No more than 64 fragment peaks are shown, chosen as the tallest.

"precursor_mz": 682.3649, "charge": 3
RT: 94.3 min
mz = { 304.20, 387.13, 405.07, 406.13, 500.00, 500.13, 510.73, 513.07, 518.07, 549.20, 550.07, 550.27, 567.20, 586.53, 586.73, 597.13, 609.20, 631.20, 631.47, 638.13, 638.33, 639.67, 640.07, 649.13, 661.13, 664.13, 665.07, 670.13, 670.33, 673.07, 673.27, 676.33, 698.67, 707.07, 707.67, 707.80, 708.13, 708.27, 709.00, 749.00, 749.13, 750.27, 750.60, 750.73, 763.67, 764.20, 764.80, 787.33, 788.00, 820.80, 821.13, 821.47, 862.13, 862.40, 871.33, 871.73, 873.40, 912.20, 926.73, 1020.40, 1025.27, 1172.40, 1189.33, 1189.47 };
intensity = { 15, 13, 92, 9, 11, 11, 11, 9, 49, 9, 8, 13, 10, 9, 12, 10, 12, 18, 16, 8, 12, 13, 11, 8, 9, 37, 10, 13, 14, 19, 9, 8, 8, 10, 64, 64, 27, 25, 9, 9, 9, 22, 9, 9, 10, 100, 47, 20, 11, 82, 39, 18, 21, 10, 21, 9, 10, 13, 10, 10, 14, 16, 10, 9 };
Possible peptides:
- (tmtpro)-DLTDYLM(ox)K(glut)ILTER, probability 0.90
Mods: a TMTpro tag on the N-terminus, oxidation on M7 and glutarylation on K8
Mass error: +0.3 ppm
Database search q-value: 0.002
Residues whose order the peaks leave open: D1-D4, E12-R13
Interpreted peaks: 304.20 y2, 405.07 y3, 518.07 y4, 631.20 y5, 873.40 y6, 1020.40 y7, 510.73 y7(2+), 567.20 y8(2+), 649.13 y9(2+), 749.13 b4, 912.20 b5, 1025.27 b6, 513.07 b6(2+), 1172.40 b7, 586.73 b7(2+), 707.80 b8(2+), 764.20 b9(2+), 820.80 b10(2+), 871.33 b11(2+), 387.13 y3-H2O, 500.13 y4-H2O, 676.33 p-H2O(3+), 406.13 y3+i

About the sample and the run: Source organism: Homo sapiens. Dual cross-linking (DSG, formaldehyde), feeder depletion, nuclear chromatin sonication, anti-PCGF3+5 immunoprecipitation, on-bead trypsin digestion, TMT 16-plex labelling (qPLEX-RIME), Orbitrap Fusion Lumos LC-MS/MS; processed in Proteome Discoverer. Conditions of this sample: material: pluripotent stem cell chromatin; extract: anti-PCGF3+5 chromatin immunoprecipitation (RIME). Digestion protease: trypsin. How were the spectra acquired? On Orbitrap Fusion Lumos, using CID. Expect fragment mass errors of up to 0.5 m/z.